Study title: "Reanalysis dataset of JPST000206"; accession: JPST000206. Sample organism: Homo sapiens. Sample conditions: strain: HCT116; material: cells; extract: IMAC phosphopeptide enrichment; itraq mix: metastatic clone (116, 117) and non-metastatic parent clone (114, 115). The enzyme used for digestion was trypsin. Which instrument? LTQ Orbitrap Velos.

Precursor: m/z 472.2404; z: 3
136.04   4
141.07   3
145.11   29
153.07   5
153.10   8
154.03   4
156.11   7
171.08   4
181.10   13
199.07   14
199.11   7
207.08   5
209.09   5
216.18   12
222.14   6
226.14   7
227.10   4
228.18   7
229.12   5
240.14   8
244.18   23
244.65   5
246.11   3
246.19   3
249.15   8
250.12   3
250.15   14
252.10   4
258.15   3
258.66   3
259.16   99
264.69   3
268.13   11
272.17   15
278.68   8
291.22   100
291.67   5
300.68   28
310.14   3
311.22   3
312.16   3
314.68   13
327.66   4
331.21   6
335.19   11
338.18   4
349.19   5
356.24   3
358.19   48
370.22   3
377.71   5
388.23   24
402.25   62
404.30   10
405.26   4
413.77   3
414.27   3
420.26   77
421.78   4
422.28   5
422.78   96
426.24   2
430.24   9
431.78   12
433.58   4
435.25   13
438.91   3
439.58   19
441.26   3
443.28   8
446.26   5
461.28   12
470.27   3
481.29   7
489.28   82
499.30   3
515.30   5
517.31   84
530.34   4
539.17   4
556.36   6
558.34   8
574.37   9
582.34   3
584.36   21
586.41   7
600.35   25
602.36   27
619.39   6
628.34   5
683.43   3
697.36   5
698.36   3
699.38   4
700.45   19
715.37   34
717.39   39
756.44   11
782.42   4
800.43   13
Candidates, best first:
1. [iTRAQ4plex]-VSGTLDT[Phospho]PEK[iTRAQ4plex]	0.99
Share of listed intensity explained: 64% | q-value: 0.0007 | Neutral mass: 1413.699 Da | Order not fixed by the main ion series: none
Fragment matches: y1 at 291.22, y2 at 420.26, y3 at 517.31, y3++ at 259.16, b1 at 244.18, b2 at 331.21, b3 at 388.23, b4 at 489.28, b5 at 602.36, b6 at 717.39, y2-H2O at 402.25, y3-H2O at 499.30, y3-H2O++ at 250.15, y4-H3PO4 at 600.35, y4-H3PO4++ at 300.68, y5-H3PO4 at 715.37, y5-H3PO4++ at 358.19, b3-H2O at 370.22, b5-H2O at 584.36, b6-H2O at 699.38, b7-H3PO4 at 800.43, a1 at 216.18, a4 at 461.28, a5 at 574.37, parent-H3PO4+++ at 439.58, int(PE-CO) at 199.11, int(PE-H2O) at 209.09, int(PE) at 227.10, int(LD) at 229.12, int(SGT) at 246.11, whole tag at 145.11